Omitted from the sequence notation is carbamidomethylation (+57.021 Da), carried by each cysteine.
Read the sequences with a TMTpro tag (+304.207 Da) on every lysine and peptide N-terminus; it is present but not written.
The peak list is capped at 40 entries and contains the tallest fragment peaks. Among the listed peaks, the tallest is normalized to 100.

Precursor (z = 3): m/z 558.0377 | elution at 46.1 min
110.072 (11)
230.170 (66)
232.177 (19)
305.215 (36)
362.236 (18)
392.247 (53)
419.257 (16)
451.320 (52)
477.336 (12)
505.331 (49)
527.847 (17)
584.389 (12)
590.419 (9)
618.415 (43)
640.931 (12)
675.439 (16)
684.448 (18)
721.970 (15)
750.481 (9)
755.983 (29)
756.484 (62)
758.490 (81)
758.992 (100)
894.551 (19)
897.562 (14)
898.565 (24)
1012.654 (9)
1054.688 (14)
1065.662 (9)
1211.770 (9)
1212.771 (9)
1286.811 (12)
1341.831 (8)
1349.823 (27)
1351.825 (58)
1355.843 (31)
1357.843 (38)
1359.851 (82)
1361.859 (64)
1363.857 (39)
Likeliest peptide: SILGNKK [99%]
Modified residues: only the fixed ones
Elemental formula: C57[13C]21H137N13[15N]6O19
Monoisotopic mass: 1671.0865 Da
Mass error: +2.9 ppm
Share of listed intensity explained: 27%
Bond coverage: 5 of 6
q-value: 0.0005
Source protein: Zinc finger protein 132 (ZNF132, P52740)
Order taken from the database: N5-K6
Peak annotations:
110.072 (11) <none>
230.170 (66) <none>
232.177 (19) <none>
305.215 (36) <intact tag>
362.236 (18) <none>
392.247 (53) <b1>
419.257 (16) <none>
451.320 (52) <y1>
477.336 (12) <a2>
505.331 (49) <b2>
527.847 (17) <y4²⁺>
584.389 (12) <y5²⁺>
590.419 (9) <a3>
618.415 (43) <b3>
640.931 (12) <y6²⁺>
675.439 (16) <b4>
684.448 (18) <none>
721.970 (15) <none>
750.481 (9) <none>
755.983 (29) <none>
756.484 (62) <none>
758.490 (81) <none>
758.992 (100) <none>
894.551 (19) <none>
897.562 (14) <none>
898.565 (24) <none>
1012.654 (9) <none>
1054.688 (14) <y4>
1065.662 (9) <none>
1211.770 (9) <none>
1212.771 (9) <none>
1286.811 (12) <none>
1341.831 (8) <none>
1349.823 (27) <none>
1351.825 (58) <none>
1355.843 (31) <none>
1357.843 (38) <none>
1359.851 (82) <none>
1361.859 (64) <none>
1363.857 (39) <none>

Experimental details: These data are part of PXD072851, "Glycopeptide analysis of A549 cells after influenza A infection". Sample conditions: organism: Homo sapiens; influenza A virus; strain: A549; material: cells; fraction: F13. Protease: trypsin. Fragmentation used: HCD.